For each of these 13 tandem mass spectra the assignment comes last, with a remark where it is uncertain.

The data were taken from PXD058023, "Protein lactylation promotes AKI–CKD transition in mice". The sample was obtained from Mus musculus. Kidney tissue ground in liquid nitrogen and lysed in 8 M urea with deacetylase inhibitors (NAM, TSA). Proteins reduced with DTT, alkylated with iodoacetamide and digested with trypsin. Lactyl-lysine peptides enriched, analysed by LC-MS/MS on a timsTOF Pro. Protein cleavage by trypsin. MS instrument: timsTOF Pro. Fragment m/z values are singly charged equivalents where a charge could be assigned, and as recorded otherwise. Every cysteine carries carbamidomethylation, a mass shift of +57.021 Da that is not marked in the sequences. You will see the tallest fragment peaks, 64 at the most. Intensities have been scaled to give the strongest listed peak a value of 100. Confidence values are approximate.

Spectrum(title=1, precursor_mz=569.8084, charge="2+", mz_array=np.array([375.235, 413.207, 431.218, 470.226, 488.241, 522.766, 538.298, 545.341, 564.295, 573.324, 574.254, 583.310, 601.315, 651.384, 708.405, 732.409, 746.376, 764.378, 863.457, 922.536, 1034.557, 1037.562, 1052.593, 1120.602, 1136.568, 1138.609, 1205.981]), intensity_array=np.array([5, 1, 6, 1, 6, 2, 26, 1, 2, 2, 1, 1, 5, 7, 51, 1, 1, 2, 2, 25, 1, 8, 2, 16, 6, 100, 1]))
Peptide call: TDK[+86.0368]GIYVTR, probability 0.90
Theoretical neutral mass: 1137.6030 Da; Backbone bonds with an ion: 7 of 8
Fragment matches: prec at 1138.609; y(6) at 708.405; y(4) at 538.298; y(7) at 922.536; y(8) at 1037.562; y(5) at 651.384; b(3) at 431.218; y(3) at 375.235; b(5) at 601.315; a(5) at 573.324; b(6) at 764.378; b(7) at 863.457; b(5)-H2O at 583.310; b(4)-H2O at 470.226; b(6)-H2O at 746.376; b(3)-H2O at 413.207

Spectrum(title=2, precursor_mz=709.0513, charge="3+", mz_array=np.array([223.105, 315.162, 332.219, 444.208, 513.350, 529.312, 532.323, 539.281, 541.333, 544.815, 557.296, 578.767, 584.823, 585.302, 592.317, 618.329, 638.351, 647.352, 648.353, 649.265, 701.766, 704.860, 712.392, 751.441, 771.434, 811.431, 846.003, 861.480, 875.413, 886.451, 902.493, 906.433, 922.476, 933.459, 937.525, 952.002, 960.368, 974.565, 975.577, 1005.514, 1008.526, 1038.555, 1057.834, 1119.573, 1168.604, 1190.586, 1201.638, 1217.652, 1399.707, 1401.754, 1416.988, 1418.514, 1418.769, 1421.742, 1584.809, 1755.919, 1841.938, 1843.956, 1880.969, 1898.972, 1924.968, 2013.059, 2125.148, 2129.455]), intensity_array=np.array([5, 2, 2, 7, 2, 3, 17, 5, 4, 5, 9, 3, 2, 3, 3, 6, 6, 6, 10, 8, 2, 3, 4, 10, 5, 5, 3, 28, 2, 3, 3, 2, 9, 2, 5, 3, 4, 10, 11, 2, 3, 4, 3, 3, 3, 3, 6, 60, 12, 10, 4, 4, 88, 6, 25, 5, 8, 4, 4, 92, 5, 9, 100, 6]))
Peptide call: ILGSGIYSSSVLHGM[+15.9949]VFK[+86.0368]K, probability 0.15 or ILGSGIYSSSVLHGM[+15.9949]VFKK[+86.0368], probability 0.10
The fragments leave the site open.
Fragment matches for the first candidate: y(17) at 1898.972; y(13) at 1584.809; y(16) at 1841.938; y(12) at 1421.742; y(6) at 811.431; b(6) at 541.333; y(17)-H2O at 1880.969

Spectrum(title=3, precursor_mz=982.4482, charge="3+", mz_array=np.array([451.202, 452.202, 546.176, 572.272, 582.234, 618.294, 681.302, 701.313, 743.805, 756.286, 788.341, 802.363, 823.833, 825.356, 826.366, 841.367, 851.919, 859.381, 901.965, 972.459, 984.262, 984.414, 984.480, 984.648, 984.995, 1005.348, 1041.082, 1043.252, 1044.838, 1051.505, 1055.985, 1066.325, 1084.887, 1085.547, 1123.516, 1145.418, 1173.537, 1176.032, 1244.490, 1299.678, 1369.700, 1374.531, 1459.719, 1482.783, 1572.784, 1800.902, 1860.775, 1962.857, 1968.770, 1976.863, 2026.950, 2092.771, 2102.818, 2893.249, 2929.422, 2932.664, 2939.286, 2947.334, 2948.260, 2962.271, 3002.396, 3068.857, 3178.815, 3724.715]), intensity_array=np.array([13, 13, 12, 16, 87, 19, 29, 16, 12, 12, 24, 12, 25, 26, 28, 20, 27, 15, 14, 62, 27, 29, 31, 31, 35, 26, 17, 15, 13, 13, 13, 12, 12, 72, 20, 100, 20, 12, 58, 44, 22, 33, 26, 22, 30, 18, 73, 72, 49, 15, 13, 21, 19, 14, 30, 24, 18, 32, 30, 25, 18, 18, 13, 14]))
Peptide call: AVAGDASESALLK[+86.0368]CIEVCCGSVMEM[+15.9949]R, probability 0.80 or AVAGDASESALLK[+86.0368]CIEVCCGSVM[+15.9949]EMR, probability 0.10
The fragments leave the site open.
Fragment matches for the first candidate: y(9) at 1145.418; y(4) at 582.234; y(14) at 1860.775; b(12) at 1085.547; b(11) at 972.459; y(10) at 1244.490; b(13) at 1299.678; b(15) at 1572.784; y(5) at 681.302; y(7) isotope at 826.366; y(7) at 825.356; b(14) at 1459.719; y(13)^2+ at 823.833; b(9) at 788.341; b(22)-H2O^2+ at 1173.537; b(10)-H2O at 841.367; b(17) at 1800.902; b(7) at 572.272; b(8) at 701.313; b(10) at 859.381; y(3) at 451.202; y(12)^2+ at 743.805

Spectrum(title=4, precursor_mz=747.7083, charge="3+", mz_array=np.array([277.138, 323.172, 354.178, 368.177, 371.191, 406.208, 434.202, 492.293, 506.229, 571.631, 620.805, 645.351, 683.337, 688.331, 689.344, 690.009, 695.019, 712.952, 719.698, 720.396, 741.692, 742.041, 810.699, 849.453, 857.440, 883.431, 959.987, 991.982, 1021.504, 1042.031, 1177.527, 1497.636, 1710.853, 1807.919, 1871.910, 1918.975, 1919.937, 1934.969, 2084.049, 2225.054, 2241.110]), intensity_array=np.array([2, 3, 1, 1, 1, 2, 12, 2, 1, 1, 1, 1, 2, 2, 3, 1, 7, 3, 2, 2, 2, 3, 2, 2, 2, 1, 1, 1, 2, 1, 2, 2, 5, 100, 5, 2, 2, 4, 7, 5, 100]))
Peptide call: ASFQPPVCNK[+70.0419]LM[+15.9949]HQEQLK, probability 0.35
Fragment matches: y(14) at 1807.919; prec at 2241.110; b(4) at 434.202; y(16)^3+ at 695.019; y(13) at 1710.853; prec-NH3^3+ at 742.041; internal-QPP at 323.172; y(15)-NH3 at 1918.975; prec-H2O^3+ at 741.692; a(4) at 406.208; y(16)^2+ at 1042.031; y(5) at 645.351; y(15)-NH3^2+ at 959.987; internal-EQL at 371.191

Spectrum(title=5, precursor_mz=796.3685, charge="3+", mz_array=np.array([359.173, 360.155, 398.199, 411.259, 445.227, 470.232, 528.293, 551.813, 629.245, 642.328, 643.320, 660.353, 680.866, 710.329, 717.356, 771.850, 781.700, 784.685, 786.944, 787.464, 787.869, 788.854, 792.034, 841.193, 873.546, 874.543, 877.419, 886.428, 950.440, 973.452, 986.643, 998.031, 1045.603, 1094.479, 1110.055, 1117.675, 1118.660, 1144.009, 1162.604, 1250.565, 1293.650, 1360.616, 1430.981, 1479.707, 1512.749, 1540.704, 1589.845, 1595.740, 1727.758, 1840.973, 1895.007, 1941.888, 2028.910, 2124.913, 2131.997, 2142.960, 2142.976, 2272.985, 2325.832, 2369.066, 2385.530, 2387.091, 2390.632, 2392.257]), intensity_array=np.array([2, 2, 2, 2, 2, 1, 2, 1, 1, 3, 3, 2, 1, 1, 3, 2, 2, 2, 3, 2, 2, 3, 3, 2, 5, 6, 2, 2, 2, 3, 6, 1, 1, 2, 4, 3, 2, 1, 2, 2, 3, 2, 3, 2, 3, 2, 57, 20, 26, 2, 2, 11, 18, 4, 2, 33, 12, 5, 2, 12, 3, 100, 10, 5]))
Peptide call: LMNSK[+86.0368]GEYQGVFHCAMETAK, probability 0.40
Fragment matches: prec at 2387.091; y(18) at 2142.960; y(15) at 1727.758; y(17) at 2028.910; y(16) at 1941.888; y(18)-H2O at 2124.913; b(5)-H2O at 642.328; b(6) at 717.356; b(5)-NH3 at 643.320; y(11) at 1250.565; y(12)-H2O at 1360.616; b(3) at 359.173; y(9) at 1094.479

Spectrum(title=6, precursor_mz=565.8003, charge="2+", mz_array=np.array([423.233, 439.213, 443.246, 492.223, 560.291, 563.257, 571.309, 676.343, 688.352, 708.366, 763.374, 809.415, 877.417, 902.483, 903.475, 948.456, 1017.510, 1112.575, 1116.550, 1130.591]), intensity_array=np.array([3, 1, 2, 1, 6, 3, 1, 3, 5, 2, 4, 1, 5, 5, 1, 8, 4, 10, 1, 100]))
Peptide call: LDK[+86.0368]QHTFR, probability 0.90
Theoretical neutral mass: 1129.5880 Da; Backbone bonds with an ion: 6 of 7
Fragment matches: prec at 1130.591; y(4) at 560.291; y(5) at 688.352; y(6) at 902.483; y(7) at 1017.510; y(3) at 423.233; b(3) at 443.246; b(5) at 708.366; b(4) at 571.309; b(6) at 809.415

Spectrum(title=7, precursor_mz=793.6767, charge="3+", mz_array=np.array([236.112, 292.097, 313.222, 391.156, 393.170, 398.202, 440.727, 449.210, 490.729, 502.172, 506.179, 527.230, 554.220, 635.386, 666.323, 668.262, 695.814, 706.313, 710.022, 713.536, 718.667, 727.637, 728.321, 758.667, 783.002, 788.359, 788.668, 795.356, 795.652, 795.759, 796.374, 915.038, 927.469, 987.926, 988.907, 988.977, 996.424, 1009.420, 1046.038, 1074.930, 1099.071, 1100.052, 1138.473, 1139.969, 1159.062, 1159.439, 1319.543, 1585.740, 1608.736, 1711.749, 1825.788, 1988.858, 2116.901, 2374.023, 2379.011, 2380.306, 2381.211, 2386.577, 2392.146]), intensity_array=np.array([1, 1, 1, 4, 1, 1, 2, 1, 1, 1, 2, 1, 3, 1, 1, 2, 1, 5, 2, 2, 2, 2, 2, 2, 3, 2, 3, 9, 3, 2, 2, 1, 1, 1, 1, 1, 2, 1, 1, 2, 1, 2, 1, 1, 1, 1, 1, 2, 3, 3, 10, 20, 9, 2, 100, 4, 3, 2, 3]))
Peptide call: DFQYNEEEM[+15.9949]K[+70.0419]ADKEEMTR, probability 0.15 or DFQYNEEEMK[+70.0419]ADKEEM[+15.9949]TR, probability 0.10 or DFQYNEEEMKADK[+70.0419]EEM[+15.9949]TR, probability 0.10
The fragments leave the site open.
Fragment matches for the first candidate: y(15) at 1988.858; y(14) at 1825.788; y(16) at 2116.901; b(3) at 391.156; y(13) at 1711.749; b(4) at 554.220; b(5) at 668.262; internal-NEEE at 502.172

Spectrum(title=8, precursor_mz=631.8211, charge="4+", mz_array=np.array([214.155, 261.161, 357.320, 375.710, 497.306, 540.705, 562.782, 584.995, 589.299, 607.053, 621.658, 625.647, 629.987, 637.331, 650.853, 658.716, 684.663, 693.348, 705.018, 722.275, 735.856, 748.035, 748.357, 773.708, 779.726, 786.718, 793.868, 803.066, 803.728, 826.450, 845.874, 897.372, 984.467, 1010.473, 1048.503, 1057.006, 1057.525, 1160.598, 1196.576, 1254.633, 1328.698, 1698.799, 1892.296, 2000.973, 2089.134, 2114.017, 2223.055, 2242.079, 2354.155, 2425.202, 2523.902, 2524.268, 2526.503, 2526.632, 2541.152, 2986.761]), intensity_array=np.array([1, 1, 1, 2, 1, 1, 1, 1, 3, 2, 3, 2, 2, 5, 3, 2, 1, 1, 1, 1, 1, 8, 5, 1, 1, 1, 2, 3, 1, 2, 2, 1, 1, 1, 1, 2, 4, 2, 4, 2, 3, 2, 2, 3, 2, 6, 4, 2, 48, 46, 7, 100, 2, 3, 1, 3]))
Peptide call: VALQAEK[+86.0368]LDHHPEWFNVYNK, probability 0.35
Fragment matches: prec at 2524.268; y(18) at 2354.155; y(19) at 2425.202; y(5) at 637.331; y(17)-H2O at 2223.055; y(9) at 1196.576; b(11) at 1328.698; y(18)^4+ at 589.299; y(16)^2+ at 1057.006; b(15)^3+ at 629.987; y(19)^4+ at 607.053; y(13) at 1698.799; y(16)^3+ at 705.018; y(11)^2+ at 735.856; y(16)-NH3^2+ at 1048.503

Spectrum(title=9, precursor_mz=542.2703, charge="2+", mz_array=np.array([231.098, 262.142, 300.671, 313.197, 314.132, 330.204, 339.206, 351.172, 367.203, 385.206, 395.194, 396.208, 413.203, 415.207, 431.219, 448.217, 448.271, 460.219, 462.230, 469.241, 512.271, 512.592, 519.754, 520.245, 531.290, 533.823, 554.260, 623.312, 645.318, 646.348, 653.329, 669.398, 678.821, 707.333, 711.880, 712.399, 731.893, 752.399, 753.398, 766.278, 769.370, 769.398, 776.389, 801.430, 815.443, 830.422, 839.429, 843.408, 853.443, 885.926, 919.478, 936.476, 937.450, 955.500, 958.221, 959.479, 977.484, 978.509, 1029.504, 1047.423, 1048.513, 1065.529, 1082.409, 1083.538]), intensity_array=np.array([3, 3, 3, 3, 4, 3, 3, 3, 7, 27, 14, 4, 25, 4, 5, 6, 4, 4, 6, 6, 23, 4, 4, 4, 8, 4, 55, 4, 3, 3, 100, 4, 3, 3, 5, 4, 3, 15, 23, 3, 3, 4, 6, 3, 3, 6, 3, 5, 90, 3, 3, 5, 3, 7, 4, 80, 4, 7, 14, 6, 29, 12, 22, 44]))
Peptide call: unknown

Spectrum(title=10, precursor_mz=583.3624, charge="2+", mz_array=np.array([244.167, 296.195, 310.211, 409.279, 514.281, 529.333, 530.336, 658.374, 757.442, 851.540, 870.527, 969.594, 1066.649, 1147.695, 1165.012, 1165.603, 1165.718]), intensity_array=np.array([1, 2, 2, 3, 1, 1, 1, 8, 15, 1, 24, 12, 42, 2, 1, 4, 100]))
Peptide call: VPVIVEK[+86.0368]APK, probability 0.90
Theoretical neutral mass: 1164.7118 Da; Backbone bonds with an ion: 7 of 9
Fragment matches: prec at 1165.718; y(9) at 1066.649; y(7) at 870.527; y(6) at 757.442; y(8) at 969.594; y(5) at 658.374; b(4) at 409.279; b(3) at 296.195; internal-PVI at 310.211; y(4) at 529.333; y(2) at 244.167

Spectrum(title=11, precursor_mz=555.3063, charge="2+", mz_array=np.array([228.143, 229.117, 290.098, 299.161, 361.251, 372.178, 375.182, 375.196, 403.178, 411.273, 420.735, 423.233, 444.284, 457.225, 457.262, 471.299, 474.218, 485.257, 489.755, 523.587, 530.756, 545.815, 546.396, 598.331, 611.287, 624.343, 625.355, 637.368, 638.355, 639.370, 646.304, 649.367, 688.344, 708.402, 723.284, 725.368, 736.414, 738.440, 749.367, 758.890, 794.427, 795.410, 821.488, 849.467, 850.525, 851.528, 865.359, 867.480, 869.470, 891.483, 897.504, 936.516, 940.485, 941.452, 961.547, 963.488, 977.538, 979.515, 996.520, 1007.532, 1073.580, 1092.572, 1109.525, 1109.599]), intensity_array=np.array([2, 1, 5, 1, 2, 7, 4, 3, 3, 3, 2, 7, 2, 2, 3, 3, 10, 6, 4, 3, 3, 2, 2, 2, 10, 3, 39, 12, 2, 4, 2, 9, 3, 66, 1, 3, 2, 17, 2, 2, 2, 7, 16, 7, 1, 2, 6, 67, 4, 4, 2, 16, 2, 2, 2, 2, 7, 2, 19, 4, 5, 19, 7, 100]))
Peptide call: LEELYTK[+86.0368]K, probability 0.70 or LEELYTKK[+86.0368], probability 0.15
The fragments leave the site open.
Fragment matches for the first candidate: y(6) at 867.480; y(4) at 625.355; y(7) at 996.520; y(5) at 738.440; y(6)-H2O at 849.467; b(3) at 372.178; b(4) at 485.257; y(7)-H2O^2+ at 489.755; a(4) at 457.262; b(6) at 749.367; y(3)-H2O at 444.284; y(7)-NH3 at 979.515; y(2) at 361.251; b(7) at 963.488

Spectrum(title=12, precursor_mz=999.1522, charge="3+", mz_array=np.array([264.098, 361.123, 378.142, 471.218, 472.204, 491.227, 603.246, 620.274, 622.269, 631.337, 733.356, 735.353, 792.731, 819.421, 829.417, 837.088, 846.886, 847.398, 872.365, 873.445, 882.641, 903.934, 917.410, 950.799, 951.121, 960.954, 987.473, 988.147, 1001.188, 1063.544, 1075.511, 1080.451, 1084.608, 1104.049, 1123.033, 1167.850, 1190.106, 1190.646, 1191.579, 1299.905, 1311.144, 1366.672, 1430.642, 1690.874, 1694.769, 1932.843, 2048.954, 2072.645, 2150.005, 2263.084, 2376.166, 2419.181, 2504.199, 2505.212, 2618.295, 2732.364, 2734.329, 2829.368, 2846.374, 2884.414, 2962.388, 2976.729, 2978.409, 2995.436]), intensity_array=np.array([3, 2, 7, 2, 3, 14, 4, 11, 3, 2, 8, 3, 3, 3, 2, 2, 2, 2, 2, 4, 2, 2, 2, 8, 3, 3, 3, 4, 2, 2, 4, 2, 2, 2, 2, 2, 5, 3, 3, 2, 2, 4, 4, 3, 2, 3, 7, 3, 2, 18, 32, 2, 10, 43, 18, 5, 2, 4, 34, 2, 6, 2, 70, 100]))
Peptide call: VAHAK[+86.0368]EENLSMHQMLDQTLLELNNM, probability 0.35
Fragment matches: prec at 2995.436; b(21) at 2505.212; b(24) at 2846.374; b(20) at 2376.166; b(19) at 2263.084; b(22) at 2618.295; y(4) at 491.227; y(5) at 620.274; y(6) at 733.356; y(3) at 378.142; b(17) at 2048.954; b(23) at 2732.364; b(23)^2+ at 1366.672; b(18)^2+ at 1075.511; y(5)-NH3 at 603.246; b(24)-NH3 at 2829.368; y(2) at 264.098; b(16)^2+ at 960.954; internal-ELNN at 471.218; b(18) at 2150.005; y(7)-NH3 at 829.417; b(19)-H2O^2+ at 1123.033; b(14)^2+ at 846.886; y(3)-NH3 at 361.123

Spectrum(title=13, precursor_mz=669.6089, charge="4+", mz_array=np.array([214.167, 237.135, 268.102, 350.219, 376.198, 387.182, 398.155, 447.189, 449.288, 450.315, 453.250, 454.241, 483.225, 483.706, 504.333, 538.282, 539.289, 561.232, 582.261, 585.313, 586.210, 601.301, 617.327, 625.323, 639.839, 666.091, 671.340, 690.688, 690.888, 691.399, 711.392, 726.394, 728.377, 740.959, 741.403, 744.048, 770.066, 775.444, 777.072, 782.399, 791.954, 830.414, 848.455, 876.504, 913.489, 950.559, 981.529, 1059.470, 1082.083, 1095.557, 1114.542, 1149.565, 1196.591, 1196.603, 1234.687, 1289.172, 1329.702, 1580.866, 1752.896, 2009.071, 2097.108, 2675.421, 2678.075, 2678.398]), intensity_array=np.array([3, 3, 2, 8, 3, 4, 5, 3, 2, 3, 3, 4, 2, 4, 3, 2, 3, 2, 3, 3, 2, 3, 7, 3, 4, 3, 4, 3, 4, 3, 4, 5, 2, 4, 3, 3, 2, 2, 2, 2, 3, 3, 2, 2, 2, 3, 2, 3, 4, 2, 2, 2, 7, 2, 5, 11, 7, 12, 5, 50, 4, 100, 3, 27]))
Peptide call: VHLVMEK[+86.0368]GDTVFFHPLLIHGSGR, probability 0.35
Fragment matches: prec at 2675.421; y(14) at 1580.866; b(3) at 350.219; y(16) at 1752.896; y(12)^2+ at 690.888; b(18)^2+ at 1082.083; b(7)-H2O^2+ at 453.250; b(2) at 237.135; y(4) at 376.198; b(4) at 449.288; y(15)^2+ at 848.455; b(9) at 1095.557; b(10) at 1196.603